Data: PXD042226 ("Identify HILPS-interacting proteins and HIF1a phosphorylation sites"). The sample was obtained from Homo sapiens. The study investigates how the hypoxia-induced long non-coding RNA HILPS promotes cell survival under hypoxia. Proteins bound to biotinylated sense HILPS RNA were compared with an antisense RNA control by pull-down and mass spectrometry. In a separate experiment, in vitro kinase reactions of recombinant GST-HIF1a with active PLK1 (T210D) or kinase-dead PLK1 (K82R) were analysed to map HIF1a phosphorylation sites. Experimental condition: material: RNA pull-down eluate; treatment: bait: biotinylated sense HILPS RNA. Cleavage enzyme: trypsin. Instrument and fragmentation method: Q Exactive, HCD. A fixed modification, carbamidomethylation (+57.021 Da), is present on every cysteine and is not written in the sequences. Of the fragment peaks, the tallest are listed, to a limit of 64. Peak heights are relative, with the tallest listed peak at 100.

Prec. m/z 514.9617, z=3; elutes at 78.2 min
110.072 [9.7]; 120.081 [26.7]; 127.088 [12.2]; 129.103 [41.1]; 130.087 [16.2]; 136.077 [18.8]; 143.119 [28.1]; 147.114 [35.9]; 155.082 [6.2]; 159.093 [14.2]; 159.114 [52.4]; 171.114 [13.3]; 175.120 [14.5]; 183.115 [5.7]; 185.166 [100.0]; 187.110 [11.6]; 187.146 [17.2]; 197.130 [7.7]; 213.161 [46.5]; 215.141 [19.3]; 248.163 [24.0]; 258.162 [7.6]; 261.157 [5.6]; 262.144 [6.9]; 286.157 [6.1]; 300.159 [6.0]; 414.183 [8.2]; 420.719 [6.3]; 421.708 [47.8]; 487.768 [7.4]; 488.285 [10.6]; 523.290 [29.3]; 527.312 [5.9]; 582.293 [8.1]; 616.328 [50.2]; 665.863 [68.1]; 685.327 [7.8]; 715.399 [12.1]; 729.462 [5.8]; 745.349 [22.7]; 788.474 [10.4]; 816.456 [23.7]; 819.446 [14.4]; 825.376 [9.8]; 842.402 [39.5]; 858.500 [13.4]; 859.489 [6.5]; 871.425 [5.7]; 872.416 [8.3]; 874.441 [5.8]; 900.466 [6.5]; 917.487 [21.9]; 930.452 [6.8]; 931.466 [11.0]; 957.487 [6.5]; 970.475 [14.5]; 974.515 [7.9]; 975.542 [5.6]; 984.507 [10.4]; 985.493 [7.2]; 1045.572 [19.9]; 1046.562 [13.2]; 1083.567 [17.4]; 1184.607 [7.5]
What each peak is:
- y1, 147.114
- y2, 248.163
- y7, 788.474
- y9(2+), 487.768
- y10, 1045.572
- y10(2+), 523.290
- y11(2+), 616.328
- y12(2+), 665.863
- y13(2+), 715.399
- b2, 213.161
- y1-H2O, 129.103
- y1-NH3, 130.087
- a2, 185.166
- imm. W, 159.093
Best candidate: LVVWAADRQ(+0.98)AALTK (confidence 0.95)
Mods: deamidation on Q9
Calculated monoisotopic mass: 1541.8566 Da
Precursor error: +4.3 ppm
Matched intensity: 42%
Bond coverage: 8 of 13